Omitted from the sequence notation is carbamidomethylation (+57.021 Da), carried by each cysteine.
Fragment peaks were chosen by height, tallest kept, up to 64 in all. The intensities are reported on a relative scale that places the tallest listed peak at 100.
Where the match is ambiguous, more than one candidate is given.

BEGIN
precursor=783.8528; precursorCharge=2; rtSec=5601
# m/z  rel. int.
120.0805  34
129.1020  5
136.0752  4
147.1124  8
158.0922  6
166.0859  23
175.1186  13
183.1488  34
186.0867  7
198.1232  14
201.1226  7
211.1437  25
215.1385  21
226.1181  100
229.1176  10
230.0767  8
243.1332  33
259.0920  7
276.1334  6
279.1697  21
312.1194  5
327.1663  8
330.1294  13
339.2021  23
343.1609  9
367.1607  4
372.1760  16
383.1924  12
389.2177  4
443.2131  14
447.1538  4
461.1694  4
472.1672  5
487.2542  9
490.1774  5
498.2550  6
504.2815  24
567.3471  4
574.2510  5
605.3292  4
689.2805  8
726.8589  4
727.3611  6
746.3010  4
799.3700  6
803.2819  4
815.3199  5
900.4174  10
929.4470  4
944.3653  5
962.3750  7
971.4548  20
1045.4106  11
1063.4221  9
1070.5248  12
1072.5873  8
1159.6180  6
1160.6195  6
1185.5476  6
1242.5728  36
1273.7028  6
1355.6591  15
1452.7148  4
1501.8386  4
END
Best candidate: IEEAMDGSETPQLF
Confidence: near certain, 99%
Alternatives: none close
Precursor error: -0.6 ppm | Matched intensity: 41% | Cleavages seen: 10 of 13 | Stretches of unproven order: I1-E2, S8-E9, P11-Q12
Fragment ions:
120.0805,imm. F
243.1332,b2
504.2815,y4
339.2021,internal PQL
166.0859,y1
215.1385,a2
279.1697,y2
372.1760,b3
443.2131,b4
330.1294,internal EEA
1045.4106,b10-H2O
487.2542,y4-NH3
1063.4221,b10
327.1663,internal TPQ
689.2805,b6
962.3750,b9
574.2510,b5
815.3199,b8-H2O
944.3653,b9-H2O
312.1194,internal EEA-H2O
746.3010,b7
447.1538,internal EAMD
461.1694,internal EEAM
605.3292,y5
389.2177,y3-H2O

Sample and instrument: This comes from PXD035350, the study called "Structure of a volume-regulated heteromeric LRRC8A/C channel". Organisms in this study: Homo sapiens and Mus musculus. The protease used was trypsin. Data were collected on Orbitrap Exploris 480.